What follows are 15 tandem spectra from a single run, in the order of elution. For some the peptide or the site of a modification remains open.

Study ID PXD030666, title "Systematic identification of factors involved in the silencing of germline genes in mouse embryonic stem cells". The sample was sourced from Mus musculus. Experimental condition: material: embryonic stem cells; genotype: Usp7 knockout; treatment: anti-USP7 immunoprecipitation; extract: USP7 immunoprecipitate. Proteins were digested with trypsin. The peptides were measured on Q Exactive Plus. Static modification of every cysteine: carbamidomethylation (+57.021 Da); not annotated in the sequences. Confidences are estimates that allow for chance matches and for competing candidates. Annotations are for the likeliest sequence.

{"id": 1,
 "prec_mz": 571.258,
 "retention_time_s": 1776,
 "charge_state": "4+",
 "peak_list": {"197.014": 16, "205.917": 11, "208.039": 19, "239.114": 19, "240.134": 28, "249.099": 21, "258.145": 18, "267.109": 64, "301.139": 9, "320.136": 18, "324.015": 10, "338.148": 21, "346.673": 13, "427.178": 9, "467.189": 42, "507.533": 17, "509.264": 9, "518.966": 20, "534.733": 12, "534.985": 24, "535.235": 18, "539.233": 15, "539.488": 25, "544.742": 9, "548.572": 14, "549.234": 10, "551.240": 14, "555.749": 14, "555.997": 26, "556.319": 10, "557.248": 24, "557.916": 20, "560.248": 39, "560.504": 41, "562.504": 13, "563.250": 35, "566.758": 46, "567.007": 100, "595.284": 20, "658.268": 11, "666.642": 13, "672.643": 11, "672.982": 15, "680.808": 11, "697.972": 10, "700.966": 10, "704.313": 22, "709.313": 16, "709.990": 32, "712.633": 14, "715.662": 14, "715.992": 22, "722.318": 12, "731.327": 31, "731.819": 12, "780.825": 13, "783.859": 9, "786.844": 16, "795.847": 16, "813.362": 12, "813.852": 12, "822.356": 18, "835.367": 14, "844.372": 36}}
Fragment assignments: 680.808 is y12^2+; 731.327 is y13^2+; 795.847 is y14^2+; 844.372 is y15^2+; 563.250 is y15^3+; 672.643 is y18^3+; 715.662 is y19^3+; 267.109 is b2; 338.148 is b3; 467.189 is b4; 595.284 is b5; 346.673 is b6^2+; 712.633 is b19^3+; 722.318 is y13-H2O^2+; 786.844 is y14-H2O^2+; 835.367 is y15-H2O^2+; 249.099 is b2-H2O; 320.136 is b3-H2O; 239.114 is a2; 566.758 is p-H2O^4+; 567.007 is p-NH3^4+; 240.134 is int EK-H2O; 258.145 is int EK; 658.268 is int PETSEN; 672.982 is y18^3+ isotope; 715.992 is y19^3+ isotope
Top candidate: HEAEKPETSENTETSGKIEK, carrying a calcium ion in place of two protons (+37.947 Da) at an undetermined site, 0.90
Protein's organism: Mus musculus

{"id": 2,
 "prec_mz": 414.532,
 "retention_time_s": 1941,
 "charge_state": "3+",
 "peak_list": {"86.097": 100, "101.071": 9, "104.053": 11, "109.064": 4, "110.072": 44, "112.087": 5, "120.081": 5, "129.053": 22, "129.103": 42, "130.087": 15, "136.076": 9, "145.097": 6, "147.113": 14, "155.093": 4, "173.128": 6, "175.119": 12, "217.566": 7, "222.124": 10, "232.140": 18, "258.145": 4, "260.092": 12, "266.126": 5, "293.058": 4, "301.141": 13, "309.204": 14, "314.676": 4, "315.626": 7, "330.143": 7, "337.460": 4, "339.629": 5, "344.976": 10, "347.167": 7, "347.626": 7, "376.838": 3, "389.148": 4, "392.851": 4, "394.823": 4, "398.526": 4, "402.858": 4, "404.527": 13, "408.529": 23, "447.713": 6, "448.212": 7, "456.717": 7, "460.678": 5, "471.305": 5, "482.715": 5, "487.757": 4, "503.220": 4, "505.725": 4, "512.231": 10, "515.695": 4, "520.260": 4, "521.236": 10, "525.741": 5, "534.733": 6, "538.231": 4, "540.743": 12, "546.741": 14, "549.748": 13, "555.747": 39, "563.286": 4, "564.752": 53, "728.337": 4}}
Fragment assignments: no assignments
Top candidate: not identified

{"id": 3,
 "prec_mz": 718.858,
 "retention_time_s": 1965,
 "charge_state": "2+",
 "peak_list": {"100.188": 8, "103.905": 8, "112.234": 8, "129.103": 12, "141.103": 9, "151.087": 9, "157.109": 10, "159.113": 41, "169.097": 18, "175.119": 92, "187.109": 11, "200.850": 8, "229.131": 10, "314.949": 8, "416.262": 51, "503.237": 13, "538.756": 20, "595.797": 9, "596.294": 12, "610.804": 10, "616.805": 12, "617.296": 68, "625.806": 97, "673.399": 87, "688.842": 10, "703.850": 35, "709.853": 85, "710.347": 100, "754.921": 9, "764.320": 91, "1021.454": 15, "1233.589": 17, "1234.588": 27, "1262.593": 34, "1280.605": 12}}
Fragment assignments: 175.119 is y1; 416.262 is y4; 673.399 is y6; 625.806 is y13^2+; 187.109 is b2; 764.320 is b9; 1021.454 is b11; 596.294 is b13^2+; 1262.593 is b14; 157.109 is y1-H2O; 229.131 is y2-NH3; 1233.589 is y13-NH3; 616.805 is y13-H2O^2+; 617.296 is y13-NH3^2+; 169.097 is b2-H2O; 159.113 is a2; 709.853 is p-H2O^2+; 710.347 is p-NH3^2+
Top candidate: SVPAASGGDKEAVAR plus a sodium ion in place of a proton (+21.982 Da), site not determined, 0.40; else none of these, 0.60

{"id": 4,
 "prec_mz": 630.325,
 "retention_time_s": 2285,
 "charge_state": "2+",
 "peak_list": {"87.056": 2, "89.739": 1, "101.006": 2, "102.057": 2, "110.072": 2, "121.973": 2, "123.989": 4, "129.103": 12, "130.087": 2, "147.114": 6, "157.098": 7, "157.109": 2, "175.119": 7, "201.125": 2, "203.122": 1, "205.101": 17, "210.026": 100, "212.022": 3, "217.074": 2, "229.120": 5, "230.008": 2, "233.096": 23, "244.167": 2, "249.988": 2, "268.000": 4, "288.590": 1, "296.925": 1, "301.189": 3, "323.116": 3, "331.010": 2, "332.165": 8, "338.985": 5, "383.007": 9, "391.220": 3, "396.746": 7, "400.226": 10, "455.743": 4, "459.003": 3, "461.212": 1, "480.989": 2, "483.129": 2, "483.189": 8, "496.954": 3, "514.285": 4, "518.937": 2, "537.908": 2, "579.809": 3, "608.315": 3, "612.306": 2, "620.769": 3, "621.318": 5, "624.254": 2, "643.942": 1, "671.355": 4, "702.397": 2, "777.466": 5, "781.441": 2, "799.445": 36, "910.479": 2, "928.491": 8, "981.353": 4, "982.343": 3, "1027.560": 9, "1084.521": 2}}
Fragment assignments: no assignments
Top candidate: no peptide assigned

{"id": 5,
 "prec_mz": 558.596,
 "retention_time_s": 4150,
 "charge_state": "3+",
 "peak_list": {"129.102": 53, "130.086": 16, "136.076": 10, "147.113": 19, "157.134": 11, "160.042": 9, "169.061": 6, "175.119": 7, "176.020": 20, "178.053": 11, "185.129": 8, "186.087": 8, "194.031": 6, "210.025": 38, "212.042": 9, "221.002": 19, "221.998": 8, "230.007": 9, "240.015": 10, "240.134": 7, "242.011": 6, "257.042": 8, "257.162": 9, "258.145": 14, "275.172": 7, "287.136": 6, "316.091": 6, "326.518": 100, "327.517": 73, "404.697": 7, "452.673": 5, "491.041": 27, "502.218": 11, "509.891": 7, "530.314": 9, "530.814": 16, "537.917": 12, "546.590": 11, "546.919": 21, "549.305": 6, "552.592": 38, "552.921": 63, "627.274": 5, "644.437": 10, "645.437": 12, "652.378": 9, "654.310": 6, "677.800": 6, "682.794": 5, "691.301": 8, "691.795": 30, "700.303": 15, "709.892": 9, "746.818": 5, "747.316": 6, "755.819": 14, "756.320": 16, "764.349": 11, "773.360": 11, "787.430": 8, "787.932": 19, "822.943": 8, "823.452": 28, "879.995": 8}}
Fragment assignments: 147.113 is y1; 275.172 is y2; 654.310 is y5; 773.360 is y13^2+; 186.087 is b2; 404.697 is b7^2+; 700.303 is b12^2+; 129.102 is y1-H2O; 130.086 is y1-NH3; 257.162 is y2-H2O; 258.145 is y2-NH3; 169.061 is b2-NH3; 627.274 is b11-NH3^2+; 691.301 is b12-H2O^2+; 691.795 is b12-NH3^2+; 755.819 is b13-NH3^2+; 552.592 is p-H2O^3+; 552.921 is p-NH3^3+; 136.076 is imm Y; 756.320 is b13-NH3^2+ isotope
Top candidate: QGLETLKPDYSEQK plus a calcium ion in place of two protons (+37.947 Da), site not determined, 0.40; else none of these, 0.60

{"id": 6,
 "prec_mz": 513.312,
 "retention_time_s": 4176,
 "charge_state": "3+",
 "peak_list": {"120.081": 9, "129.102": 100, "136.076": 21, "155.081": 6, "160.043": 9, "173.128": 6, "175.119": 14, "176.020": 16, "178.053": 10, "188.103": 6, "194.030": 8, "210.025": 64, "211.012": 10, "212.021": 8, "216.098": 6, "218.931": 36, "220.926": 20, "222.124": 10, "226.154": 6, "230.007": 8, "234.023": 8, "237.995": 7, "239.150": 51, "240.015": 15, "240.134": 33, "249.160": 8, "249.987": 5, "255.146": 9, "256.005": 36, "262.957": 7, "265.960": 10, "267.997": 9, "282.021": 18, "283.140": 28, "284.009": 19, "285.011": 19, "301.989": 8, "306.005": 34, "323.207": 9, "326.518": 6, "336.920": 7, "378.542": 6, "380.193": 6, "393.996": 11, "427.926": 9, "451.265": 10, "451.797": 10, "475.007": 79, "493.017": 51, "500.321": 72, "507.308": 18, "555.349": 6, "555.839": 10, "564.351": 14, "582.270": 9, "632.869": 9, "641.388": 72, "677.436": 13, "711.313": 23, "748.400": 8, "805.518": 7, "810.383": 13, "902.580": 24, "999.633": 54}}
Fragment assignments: 175.119 is y1; 451.265 is y3; 564.351 is y4; 677.436 is y5; 902.580 is y7; 451.797 is y7^2+; 999.633 is y8; 500.321 is y8^2+; 641.388 is y11^2+; 427.926 is y11^3+; 555.839 is y9-NH3^2+; 632.869 is y11-NH3^2+; 239.150 is b2-H2O; 240.134 is b2-NH3; 120.081 is b2-H2O^2+; 507.308 is p-H2O^3+; 283.140 is int PGQ; 323.207 is int PPK; 380.193 is int PGQP; 136.076 is imm Y
Top candidate: QKPGQPPKLLIYR, 0.99
Calculated monoisotopic mass: 1536.9140 Da | Share of listed intensity explained: 39% | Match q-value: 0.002

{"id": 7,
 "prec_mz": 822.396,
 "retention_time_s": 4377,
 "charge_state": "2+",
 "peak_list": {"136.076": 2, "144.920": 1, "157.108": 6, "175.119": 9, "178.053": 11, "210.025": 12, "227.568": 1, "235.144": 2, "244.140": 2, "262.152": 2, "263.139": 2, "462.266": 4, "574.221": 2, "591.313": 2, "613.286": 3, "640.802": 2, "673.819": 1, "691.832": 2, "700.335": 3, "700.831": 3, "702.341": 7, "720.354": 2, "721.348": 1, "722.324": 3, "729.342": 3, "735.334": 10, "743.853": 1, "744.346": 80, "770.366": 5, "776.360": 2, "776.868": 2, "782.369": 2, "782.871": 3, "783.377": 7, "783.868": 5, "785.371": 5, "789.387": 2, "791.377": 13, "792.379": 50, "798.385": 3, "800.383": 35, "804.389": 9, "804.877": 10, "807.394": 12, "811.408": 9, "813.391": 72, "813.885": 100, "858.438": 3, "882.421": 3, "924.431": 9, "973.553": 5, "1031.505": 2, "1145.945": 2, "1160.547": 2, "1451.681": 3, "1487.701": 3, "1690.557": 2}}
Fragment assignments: no assignments
Top candidate: no confident match

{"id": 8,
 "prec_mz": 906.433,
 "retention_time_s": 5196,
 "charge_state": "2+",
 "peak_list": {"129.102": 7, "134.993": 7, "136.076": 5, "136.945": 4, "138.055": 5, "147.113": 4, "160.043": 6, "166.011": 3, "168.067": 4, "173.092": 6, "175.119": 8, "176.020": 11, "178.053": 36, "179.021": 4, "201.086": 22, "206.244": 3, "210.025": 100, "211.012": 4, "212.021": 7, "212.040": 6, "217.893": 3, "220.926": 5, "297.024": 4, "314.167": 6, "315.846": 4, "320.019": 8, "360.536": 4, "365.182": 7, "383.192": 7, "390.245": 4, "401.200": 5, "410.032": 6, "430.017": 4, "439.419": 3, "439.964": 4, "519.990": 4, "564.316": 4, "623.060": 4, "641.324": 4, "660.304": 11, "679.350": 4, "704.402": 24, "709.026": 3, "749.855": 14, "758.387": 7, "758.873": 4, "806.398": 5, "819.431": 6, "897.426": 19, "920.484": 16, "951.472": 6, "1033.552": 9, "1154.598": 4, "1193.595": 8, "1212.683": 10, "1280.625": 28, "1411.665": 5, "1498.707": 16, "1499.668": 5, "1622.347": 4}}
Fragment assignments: 147.113 is y1; 390.245 is y3; 704.402 is y7; 819.431 is y8; 920.484 is y9; 1033.552 is y10; 1193.595 is y11; 1280.625 is y12; 1411.665 is y13; 1498.707 is y14; 749.855 is y14^2+; 806.398 is y15^2+; 201.086 is b2; 314.167 is b3; 401.200 is b4; 129.102 is y1-H2O; 383.192 is b4-H2O; 173.092 is a2; 897.426 is p-H2O^2+
Top candidate: EAISMSCITN(+0.98)GSGISRK, 0.99
Calculated monoisotopic mass: 1810.8553 Da | Share of listed intensity explained: 38% | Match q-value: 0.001 | Protein's organism: Mus musculus

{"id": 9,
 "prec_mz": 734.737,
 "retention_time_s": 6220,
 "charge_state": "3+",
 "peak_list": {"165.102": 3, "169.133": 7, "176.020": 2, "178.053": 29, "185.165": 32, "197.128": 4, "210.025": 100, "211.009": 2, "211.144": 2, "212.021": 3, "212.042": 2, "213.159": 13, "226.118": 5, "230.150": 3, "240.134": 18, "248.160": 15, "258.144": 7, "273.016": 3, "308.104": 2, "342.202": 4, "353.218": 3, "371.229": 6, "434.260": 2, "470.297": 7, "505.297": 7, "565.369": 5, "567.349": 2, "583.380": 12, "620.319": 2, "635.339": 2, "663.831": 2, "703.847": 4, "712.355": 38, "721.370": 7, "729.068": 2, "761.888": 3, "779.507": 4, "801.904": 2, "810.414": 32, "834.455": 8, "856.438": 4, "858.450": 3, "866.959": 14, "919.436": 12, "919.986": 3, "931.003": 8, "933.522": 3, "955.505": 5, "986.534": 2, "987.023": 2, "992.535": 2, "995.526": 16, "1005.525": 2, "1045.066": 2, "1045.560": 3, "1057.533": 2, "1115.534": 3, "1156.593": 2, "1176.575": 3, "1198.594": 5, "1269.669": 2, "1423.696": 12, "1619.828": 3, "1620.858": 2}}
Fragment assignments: 248.160 is y2; 434.260 is y4; 505.297 is y5; 620.319 is y6; 721.370 is y7; 834.455 is y8; 933.522 is y9; 1198.594 is y11; 663.831 is y12^2+; 1423.696 is y13; 712.355 is y13^2+; 761.888 is y14^2+; 1619.828 is y15; 810.414 is y15^2+; 866.959 is y16^2+; 931.003 is y17^2+; 995.526 is y18^2+; 1045.066 is y19^2+; 213.159 is b2; 342.202 is b3; 470.297 is b4; 583.380 is b5; 779.507 is b7; 1269.669 is b11; 635.339 is b11^2+; 230.150 is y2-H2O; 703.847 is y13-NH3^2+; 801.904 is y15-NH3^2+; 858.450 is y16-NH3^2+; 565.369 is b5-H2O; 919.986 is b17-NH3^2+; 185.165 is a2; 729.068 is p-NH3^3+; 169.133 is int PV-CO; 197.128 is int PV; 211.144 is int LP; 226.118 is int PQ; 240.134 is int EK-H2O; 258.144 is int EK; 353.218 is int EKL-H2O; 371.229 is int EKL; 1045.560 is y19^2+ isotope
Top candidate: LVEKLPVPQNEVITDASVTK with a sodium ion in place of a proton (+21.982 Da); the site is not settled, 0.90
Protein's organism: Mus musculus

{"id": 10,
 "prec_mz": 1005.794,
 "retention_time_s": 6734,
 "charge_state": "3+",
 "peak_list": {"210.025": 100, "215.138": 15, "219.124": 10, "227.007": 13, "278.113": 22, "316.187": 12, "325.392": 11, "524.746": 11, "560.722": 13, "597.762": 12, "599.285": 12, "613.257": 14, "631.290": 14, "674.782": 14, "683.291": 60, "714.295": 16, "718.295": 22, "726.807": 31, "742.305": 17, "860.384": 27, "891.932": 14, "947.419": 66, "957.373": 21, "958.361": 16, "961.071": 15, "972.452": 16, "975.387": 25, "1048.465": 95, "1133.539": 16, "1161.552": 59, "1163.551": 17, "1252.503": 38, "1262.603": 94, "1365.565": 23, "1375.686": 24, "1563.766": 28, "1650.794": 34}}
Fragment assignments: 631.290 is y5; 860.384 is y7; 947.419 is y8; 1048.465 is y9; 524.746 is y9^2+; 1161.552 is y10; 1262.603 is y11; 1375.686 is y12; 1563.766 is y14; 1650.794 is y15; 599.285 is b6; 714.295 is b7; 975.387 is b9; 1252.503 is b11; 1365.565 is b12; 742.305 is y6-NH3; 957.373 is b9-H2O; 958.361 is b9-NH3; 215.138 is int TL; 278.113 is int YN; 316.187 is int TLT; 613.257 is int PQNSAD
Top candidate: TPQNSADCTYNLSSTLTLTSTQYN(-17.03)SHK, 0.30; else TPQNSADCTYNLSSTLTLTSTQ(-17.03)YNSHK, 0.05; else none of these, 0.65

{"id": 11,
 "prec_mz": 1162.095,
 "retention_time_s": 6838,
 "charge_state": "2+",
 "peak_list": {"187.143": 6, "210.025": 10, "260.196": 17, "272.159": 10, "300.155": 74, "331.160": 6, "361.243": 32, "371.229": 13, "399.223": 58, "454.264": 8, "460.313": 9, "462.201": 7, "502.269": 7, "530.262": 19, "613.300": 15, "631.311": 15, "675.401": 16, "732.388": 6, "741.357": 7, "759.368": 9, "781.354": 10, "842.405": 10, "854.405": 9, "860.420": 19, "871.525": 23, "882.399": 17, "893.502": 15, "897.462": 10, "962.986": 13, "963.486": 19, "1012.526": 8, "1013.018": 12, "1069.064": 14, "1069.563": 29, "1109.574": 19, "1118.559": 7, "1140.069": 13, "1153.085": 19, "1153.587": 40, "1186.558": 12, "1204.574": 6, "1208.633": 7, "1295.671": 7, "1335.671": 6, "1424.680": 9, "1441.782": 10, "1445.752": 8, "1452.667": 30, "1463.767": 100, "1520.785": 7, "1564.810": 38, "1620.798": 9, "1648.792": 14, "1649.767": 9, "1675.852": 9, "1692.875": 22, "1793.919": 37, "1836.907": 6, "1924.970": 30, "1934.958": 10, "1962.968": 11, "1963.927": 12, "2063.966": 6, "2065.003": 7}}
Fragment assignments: 260.196 is y2; 361.243 is y3; 460.313 is y4; 675.401 is y7; 871.525 is y9; 1109.574 is y11; 1208.633 is y12; 1295.671 is y13; 1463.767 is y15; 732.388 is y15^2+; 1564.810 is y16; 1692.875 is y17; 1793.919 is y18; 897.462 is y18^2+; 1924.970 is y19; 962.986 is y19^2+; 1012.526 is y20^2+; 1069.064 is y21^2+; 300.155 is b3; 399.223 is b4; 530.262 is b5; 631.311 is b6; 759.368 is b7; 860.420 is b8; 1452.667 is b14; 1648.792 is b16; 1962.968 is b20; 2063.966 is b21; 1445.752 is y15-H2O; 1675.852 is y17-NH3; 613.300 is b6-H2O; 741.357 is b7-H2O; 842.405 is b8-H2O; 272.159 is a3; 371.229 is a4; 502.269 is a5; 1620.798 is a16; 1934.958 is a20; 1153.085 is p-H2O^2+; 1153.587 is p-NH3^2+; 331.160 is int TQT; 462.201 is int MTQT; 963.486 is y19^2+ isotope; 1069.563 is y21^2+ isotope
Top candidate: ADIVMTQTPASVSEPVGGTVTIK with a sodium ion in place of a proton (+21.982 Da) (unlocalised), 0.90

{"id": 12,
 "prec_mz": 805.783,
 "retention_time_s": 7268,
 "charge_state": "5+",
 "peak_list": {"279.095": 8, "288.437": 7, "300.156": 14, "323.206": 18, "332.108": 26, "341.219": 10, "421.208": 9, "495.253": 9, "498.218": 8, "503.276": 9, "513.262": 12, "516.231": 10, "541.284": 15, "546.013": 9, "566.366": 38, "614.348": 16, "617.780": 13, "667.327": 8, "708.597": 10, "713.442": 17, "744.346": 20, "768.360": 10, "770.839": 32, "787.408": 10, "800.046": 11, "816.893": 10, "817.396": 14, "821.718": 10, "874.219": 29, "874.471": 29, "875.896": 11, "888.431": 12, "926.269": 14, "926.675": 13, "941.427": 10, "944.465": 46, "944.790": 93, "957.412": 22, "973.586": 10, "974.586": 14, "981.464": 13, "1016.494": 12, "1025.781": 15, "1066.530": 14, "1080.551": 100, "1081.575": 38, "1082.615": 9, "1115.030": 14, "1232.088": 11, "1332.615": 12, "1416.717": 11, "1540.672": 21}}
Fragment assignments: 957.412 is y9; 1540.672 is y14; 770.839 is y14^2+; 875.896 is y16^2+; 941.427 is y17^2+; 1115.030 is y20^2+; 1232.088 is y22^2+; 821.718 is y22^3+; 888.431 is y24^3+; 944.465 is y26^3+; 332.108 is b3; 516.231 is b5; 744.346 is b7; 498.218 is b5-H2O; 300.156 is int DLA
Top candidate: SEDLALDYASQPASLPHPHIMPLPEDNKGSCFQSGSK at M+1, 0.90
Calculated monoisotopic mass: 4022.8779 Da | Share of listed intensity explained: 28% | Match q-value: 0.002 | Protein's organism: Mus musculus

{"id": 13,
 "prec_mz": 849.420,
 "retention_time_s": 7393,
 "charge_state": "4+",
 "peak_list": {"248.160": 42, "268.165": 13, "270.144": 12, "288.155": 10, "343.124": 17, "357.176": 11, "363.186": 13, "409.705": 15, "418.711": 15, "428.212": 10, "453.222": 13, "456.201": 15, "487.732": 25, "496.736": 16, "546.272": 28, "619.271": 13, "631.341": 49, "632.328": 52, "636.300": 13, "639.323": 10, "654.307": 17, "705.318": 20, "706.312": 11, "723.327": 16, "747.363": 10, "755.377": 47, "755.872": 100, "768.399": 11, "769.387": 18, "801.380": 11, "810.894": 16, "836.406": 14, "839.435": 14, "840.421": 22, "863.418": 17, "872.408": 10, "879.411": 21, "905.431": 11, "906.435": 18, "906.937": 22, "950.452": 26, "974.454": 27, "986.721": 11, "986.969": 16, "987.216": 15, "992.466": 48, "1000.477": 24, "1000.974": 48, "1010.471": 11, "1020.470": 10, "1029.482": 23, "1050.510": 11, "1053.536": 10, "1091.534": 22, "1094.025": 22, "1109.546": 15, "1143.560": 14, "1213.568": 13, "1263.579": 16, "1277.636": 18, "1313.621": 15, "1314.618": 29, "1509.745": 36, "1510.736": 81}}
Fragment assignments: 248.160 is y2; 363.186 is y3; 632.328 is y6; 769.387 is y7; 840.421 is y8; 1053.536 is y10; 1213.568 is y11; 1314.618 is y12; 1510.736 is y14; 755.872 is y14^2+; 863.418 is y16^2+; 906.937 is y17^2+; 950.452 is y18^2+; 1000.974 is y19^2+; 1050.510 is y20^2+; 1094.025 is y21^2+; 1143.560 is y22^2+; 636.300 is b6; 723.327 is b7; 1010.471 is b10; 1109.546 is b11; 747.363 is y14-NH3^2+; 810.894 is y15-H2O^2+; 1509.745 is y29-NH3^2+; 343.124 is b4-NH3; 619.271 is b6-NH3; 705.318 is b7-H2O; 706.312 is b7-NH3; 905.431 is b9-H2O; 992.466 is b10-H2O; 1091.534 is b11-H2O; 1277.636 is b13-H2O; 270.144 is int PAT; 288.155 is int SLS
Top candidate: QSSGLYSLSSVVSVTSSSQPVTCNVAHPATN(+0.98)TK, 0.95
Calculated monoisotopic mass: 3393.6358 Da | Share of listed intensity explained: 61% | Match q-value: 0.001

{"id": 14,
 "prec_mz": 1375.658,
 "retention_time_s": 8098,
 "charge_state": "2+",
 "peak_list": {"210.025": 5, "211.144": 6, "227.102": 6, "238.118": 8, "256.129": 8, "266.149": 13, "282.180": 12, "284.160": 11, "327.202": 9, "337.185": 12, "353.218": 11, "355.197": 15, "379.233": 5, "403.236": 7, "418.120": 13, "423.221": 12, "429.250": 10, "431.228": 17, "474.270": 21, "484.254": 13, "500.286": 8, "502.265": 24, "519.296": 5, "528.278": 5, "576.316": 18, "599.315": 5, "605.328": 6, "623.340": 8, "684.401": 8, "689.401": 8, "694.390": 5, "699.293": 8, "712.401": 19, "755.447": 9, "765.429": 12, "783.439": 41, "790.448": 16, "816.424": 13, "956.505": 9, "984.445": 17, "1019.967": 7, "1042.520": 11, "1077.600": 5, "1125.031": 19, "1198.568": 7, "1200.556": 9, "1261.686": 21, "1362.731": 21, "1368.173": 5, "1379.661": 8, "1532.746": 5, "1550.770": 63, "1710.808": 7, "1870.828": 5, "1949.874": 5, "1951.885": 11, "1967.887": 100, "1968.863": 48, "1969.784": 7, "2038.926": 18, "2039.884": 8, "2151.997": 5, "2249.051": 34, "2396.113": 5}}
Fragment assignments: no assignments
Top candidate: not identified

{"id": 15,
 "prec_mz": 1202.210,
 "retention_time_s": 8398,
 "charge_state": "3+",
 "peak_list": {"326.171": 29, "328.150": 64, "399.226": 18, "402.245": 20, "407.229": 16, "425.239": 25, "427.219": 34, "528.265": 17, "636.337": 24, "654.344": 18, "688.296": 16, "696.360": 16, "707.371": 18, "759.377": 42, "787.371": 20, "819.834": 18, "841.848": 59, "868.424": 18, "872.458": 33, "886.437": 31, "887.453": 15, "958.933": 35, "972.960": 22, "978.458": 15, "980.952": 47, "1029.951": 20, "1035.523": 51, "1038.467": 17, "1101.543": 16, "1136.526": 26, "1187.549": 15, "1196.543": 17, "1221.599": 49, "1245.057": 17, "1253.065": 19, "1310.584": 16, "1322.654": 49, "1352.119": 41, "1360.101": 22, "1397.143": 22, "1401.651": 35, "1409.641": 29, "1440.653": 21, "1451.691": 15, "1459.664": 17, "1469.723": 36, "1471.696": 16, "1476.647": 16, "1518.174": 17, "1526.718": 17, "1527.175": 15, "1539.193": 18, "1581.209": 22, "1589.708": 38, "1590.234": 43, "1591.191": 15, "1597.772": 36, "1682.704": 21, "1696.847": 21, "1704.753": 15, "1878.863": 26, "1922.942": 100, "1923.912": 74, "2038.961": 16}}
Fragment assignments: 402.245 is y3; 759.377 is y6; 872.458 is y7; 1035.523 is y8; 1221.599 is y9; 1322.654 is y10; 1469.723 is y11; 1597.772 is y12; 1696.847 is y13; 1922.942 is y15; 1038.467 is y16^2+; 1253.065 is y20^2+; 1310.584 is y21^2+; 1360.101 is y22^2+; 1409.641 is y23^2+; 1539.193 is y25^2+; 1589.708 is y26^2+; 328.150 is b3; 427.219 is b4; 528.265 is b5; 688.296 is b6; 787.371 is b7; 886.437 is b8; 1682.704 is b15; 1451.691 is y11-H2O; 1029.951 is y16-NH3^2+; 1581.209 is y26-NH3^2+; 868.424 is b8-H2O; 399.226 is a4; 1196.543 is p-NH3^3+; 326.171 is int PEV
Top candidate: TPEVTCVVVDVSQDDPEVQFTWYINNEQVR + a calcium ion in place of two protons (+37.947 Da) (site open), 0.90